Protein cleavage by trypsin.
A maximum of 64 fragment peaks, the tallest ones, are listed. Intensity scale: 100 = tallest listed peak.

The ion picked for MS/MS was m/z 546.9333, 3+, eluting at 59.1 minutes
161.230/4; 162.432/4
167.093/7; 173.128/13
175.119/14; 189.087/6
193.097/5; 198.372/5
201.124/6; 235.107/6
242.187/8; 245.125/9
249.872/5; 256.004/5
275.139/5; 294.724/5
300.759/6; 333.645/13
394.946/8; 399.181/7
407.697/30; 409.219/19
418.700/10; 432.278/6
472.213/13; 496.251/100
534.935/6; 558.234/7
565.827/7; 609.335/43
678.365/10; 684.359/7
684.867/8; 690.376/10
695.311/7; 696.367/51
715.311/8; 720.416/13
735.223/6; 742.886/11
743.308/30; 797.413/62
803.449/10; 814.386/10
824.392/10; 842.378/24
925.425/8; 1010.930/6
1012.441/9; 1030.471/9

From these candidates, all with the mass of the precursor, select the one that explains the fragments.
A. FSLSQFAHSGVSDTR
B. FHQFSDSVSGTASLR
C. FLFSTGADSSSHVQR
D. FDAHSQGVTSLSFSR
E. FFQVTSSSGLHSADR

D (FDAHSQGVTSLSFSR).

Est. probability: 0.99
Matched peaks:
| m/z | ion |
|---|---|
| 173.13 | internal VT-CO |
| 175.12 | y1 |
| 189.09 | internal TS |
| 201.12 | internal VT |
| 235.11 | a2 |
| 245.13 | y2-NH3 |
| 409.22 | y3 |
| 472.21 | b9²⁺ |
| 496.25 | y4 |
| 558.23 | b5 |
| 609.34 | y5 |
| 696.37 | y6 |
| 715.31 | a7 |
| 743.31 | b7 |
| 797.41 | y7 |
| 814.39 | a8 |
| 842.38 | b8 |
| 1012.44 | b10-H2O |